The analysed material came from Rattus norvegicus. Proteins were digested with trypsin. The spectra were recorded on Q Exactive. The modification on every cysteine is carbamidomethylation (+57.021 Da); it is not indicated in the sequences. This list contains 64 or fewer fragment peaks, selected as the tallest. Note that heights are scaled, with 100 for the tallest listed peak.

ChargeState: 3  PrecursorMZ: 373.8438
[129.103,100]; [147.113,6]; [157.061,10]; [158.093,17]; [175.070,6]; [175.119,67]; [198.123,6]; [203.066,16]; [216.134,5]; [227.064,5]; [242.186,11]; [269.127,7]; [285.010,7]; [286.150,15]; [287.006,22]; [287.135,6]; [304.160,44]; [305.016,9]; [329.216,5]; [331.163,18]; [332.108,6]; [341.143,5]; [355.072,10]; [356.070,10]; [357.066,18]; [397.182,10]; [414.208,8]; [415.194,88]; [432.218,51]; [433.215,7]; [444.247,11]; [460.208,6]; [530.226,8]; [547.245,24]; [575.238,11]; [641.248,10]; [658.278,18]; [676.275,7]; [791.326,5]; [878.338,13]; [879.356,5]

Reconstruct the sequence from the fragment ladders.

With a charge of 3+, the precursor at m/z 373.8438 amounts to 1118.510 Da as a neutral molecule.

Take water plus a proton (19.018) as the start and read the y series from the C-terminus:
y1 175.119: +156.101 = R
y2 304.160: +129.041 = E
y3 432.218: +128.058 = Q
y4 547.245: +115.027 = D
y6 791.326: +244.081 = tentatively D + E, or M(+15.99) + P, order unknown
Remaining mass between the last y ion and MH+: 328.19 = a gap (residues unknown)

b series, N-terminal end first, starting from the mass of a proton (1.007):
b2 242.186: +241.179 = tentatively K + L/I, order unknown
b3 329.216: +87.030 = S
b4 444.247: +115.031 = D

b 444.247 plus y 547.245 differs from the neutral mass plus two protons by 129.03 = E

That gives (241.179 Da)SDEDQER; these steps do not settle the rest.

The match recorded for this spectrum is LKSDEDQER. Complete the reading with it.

- LK: calculated 241.179, observed 241.179
Its calculated mass is 1118.520 Da, and the precursor gives 1118.510.

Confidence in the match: fairly high, 90%
Peak assignments:
| m/z | ion |
|---|---|
| 158.093 | y1-NH3 |
| 175.070 | internal SD-CO |
| 175.119 | y1 |
| 198.123 | internal KS-H2O |
| 203.066 | internal SD |
| 216.134 | internal KS |
| 242.186 | b2 |
| 286.150 | y2-H2O |
| 287.135 | y2-NH3 |
| 304.160 | y2 |
| 329.216 | b3 |
| 332.108 | internal SDE |
| 414.208 | y3-H2O |
| 415.194 | y3-NH3 |
| 432.218 | y3 |
| 444.247 | b4 |
| 530.226 | y4-NH3 |
| 547.245 | y4 |
| 658.278 | y5-H2O |
| 791.326 | y6 |
| 878.338 | y7 |